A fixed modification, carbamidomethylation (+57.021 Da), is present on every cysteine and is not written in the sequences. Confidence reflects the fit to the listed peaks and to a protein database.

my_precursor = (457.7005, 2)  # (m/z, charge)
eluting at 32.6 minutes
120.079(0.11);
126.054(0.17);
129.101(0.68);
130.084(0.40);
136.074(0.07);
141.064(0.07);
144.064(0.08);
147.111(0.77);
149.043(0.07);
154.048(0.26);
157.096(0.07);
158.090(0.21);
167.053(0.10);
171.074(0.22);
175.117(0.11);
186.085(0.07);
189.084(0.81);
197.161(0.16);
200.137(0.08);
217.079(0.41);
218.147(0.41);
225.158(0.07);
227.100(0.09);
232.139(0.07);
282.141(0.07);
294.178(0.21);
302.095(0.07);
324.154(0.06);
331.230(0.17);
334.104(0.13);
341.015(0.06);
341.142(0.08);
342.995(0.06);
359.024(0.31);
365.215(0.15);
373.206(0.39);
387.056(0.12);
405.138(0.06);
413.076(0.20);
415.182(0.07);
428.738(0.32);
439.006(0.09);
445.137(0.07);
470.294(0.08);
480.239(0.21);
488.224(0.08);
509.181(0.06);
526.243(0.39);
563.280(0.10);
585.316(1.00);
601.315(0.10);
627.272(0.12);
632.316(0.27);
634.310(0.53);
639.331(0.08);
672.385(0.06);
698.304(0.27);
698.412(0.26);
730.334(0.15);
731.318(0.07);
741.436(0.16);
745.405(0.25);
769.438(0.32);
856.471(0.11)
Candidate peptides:
1. SEAM(ox)DAFK | 99%
Formula: C38H59N9O15S
Intensity explained: 38%
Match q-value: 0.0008
Residues whose order the peaks leave open: S1-E2
Peak annotations: 120.079: immonium F, 129.101: y1-H2O, 130.084: y1-NH3, 147.111: y1, 189.084: a2, 217.079: b2, 294.178: y2, 334.104: internal AM(ox)D, 341.142: y6-NH3(2+), 365.215: y3, 405.138: internal AM(ox)DA, 480.239: y4, 627.272: y5, 634.310: y6-CH4SO, 698.304: y6

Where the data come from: Conditions of this sample: organism: Nicotiana benthamiana. The proteins had been digested by trypsin. Instrument used: Orbitrap Exploris 480. Fragmentation used: HCD.